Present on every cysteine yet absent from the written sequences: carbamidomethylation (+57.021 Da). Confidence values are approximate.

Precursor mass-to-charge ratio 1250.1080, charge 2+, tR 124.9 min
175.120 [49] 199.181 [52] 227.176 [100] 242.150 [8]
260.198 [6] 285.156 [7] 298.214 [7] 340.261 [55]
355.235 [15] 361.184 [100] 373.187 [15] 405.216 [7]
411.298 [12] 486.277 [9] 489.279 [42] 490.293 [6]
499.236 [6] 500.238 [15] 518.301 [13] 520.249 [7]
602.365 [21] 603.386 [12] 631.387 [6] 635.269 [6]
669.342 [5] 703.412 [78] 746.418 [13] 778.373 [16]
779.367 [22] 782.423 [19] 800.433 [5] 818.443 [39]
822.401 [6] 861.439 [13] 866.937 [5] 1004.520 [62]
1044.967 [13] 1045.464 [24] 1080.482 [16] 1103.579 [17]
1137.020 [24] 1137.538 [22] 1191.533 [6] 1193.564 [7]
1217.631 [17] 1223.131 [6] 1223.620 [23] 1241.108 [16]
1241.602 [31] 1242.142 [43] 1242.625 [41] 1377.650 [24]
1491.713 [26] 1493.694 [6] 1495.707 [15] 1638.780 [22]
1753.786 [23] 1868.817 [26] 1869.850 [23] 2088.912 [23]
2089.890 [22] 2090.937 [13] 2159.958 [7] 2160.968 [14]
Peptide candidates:
1. LLLAGYDDFNCNVWDTLKGER	confident, 99%
PTMs: only the fixed ones; Elemental formula: C111H167N29O35S; Calculated monoisotopic mass: 2498.1900 Da; Intensity explained: 74%; Bond coverage: 18 of 20; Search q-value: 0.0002; Source protein: Uncharacterized protein (NEMVEDRAFT_v1g105798, A7S5Z1); Protein positions: 284-304; Protein's organism: Nematostella vectensis; Neutral mass: 2498.201 Da
Assignments: y1+ 175.120, y3+ 361.184, y4+ 489.279, y5+ 602.365, y6+ 703.412, y7+ 818.443, y8+ 1004.520, y9+ 1103.579, y10+ 1217.631, y11+ 1377.650, y12+ 1491.713, y13+ 1638.780, y14+ 1753.786, y15+ 1868.817, y17+ 2088.912, y17++ 1044.967, y18+ 2159.958, y18++ 1080.482, y19++ 1137.020, y20++ 1193.564, b2+ 227.176, b3+ 340.261, b4+ 411.298, b6+ 631.387, b7+ 746.418, b8+ 861.439, b13+ 1495.707, y7-H2O+ 800.433, a2+ 199.181, a6+ 603.386, prec-H2O++ 1241.108, prec-NH3++ 1241.602, LAG internal 242.150, LLA internal 298.214, LLAG internal 355.235, LAGY internal 405.216, y17++ M+1 1045.464, y18+ M+1 2160.968

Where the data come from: In terms of species, the sample is from Nematostella vectensis. enzyme=trypsin. MS2 spectra: HCD, acquired on Q Exactive.